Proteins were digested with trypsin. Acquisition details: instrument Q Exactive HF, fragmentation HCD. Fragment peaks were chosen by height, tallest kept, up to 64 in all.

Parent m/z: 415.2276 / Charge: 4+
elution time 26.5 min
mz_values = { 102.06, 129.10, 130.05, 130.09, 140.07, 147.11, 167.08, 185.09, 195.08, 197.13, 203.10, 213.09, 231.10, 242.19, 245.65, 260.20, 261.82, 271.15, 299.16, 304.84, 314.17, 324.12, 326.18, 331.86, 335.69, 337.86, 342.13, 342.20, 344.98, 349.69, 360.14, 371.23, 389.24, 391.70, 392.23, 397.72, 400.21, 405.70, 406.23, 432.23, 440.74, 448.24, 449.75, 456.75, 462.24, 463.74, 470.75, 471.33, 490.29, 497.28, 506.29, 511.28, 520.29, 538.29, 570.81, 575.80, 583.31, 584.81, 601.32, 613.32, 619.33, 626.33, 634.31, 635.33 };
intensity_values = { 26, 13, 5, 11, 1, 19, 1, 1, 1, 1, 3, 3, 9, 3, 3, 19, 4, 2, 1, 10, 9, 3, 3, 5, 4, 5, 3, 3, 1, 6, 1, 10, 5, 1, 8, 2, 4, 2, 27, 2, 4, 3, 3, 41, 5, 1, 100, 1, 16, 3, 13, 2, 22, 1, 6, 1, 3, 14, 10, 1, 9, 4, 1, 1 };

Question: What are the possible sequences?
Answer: IERRQQEVETELK - 99%

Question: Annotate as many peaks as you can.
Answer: imm. E at 102.06, y1-18 at 129.10, y1-17 at 130.09, y1 at 147.11, internal-ET-28 at 203.10, internal-ET-18 at 213.09, internal-ET at 231.10, y2-18 at 242.19, y4^2 at 245.65, y2 at 260.20, b6^3 at 271.15, b7^3 at 314.17, internal-ETE-18 at 342.13, b5^2 at 342.20, internal-ETE at 360.14, y3-18 at 371.23, y3 at 389.24, b6-17^2 at 397.72, b6^2 at 406.23, b7-17^2 at 462.24, b7^2 at 470.75, y4 at 490.29, b8-18^2 at 511.28, b8^2 at 520.29, b9-18^2 at 575.80, b9^2 at 584.81, y5-18 at 601.32, y5 at 619.33, b10-18^2 at 626.33, b10^2 at 635.33

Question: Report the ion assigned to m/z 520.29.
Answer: The peak at m/z 520.29 comes from b8^2, that is, the first 8 residues (IERRQQEV), charge 2+.

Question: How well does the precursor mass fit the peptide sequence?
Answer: The error is +1.1 ppm, given a calculated m/z of 415.2272.

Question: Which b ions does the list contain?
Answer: b5, b6, b7, b8, b9 and b10.

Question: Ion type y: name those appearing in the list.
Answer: y1, y2, y3, y4 and y5.